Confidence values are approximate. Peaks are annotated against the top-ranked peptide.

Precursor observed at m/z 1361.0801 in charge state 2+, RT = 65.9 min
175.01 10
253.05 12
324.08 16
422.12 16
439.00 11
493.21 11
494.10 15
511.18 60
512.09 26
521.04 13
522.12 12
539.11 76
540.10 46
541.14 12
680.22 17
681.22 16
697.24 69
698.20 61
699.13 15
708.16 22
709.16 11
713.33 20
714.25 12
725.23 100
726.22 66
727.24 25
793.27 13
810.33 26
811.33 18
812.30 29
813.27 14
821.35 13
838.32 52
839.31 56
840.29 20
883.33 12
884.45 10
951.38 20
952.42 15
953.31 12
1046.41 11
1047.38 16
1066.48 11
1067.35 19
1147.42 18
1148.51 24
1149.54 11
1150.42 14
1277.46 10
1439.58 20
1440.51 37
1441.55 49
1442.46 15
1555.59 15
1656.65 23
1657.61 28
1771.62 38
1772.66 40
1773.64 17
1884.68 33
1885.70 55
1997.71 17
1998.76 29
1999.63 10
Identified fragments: 175.01: y1; 422.12: y3; 511.18: a5; 521.04: b5-18; 539.11: b5; 697.24: a6; 708.16: b6-17; 709.16: b6-17 13C; 713.33: y5; 714.25: y5 13C; 725.23: b6; 810.33: a7; 812.30: y6; 813.27: y6 13C; 821.35: b7-17; 838.32: b7; 883.33: y7; 951.38: b8; 952.42: b8 13C; 1046.41: y8; 1066.48: b9; 1147.42: y9; 1150.42: b10-17; 1439.58: y11; 1657.61: b14-18
Proposed sequence: GNDDHWIIDTDYETYAVQYSC[+57.0215]R
Assignment confidence: almost certain
Mods: carbamidomethylation on C21
Chemical formula: C118H165N31O42S
Monoisotopic mass: 2720.1449 Da
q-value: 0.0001
Neutral mass: 2720.146 Da
Order not shown by the fragments: G1-H5, T10-D11, Y12-E13, Q18-Y19, S20-C21

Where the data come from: Proteins were subjected to digestion with trypsin. The peptide ions were fragmented by HCD. Low-resolution MS/MS; allow 0.5 m/z on fragment masses.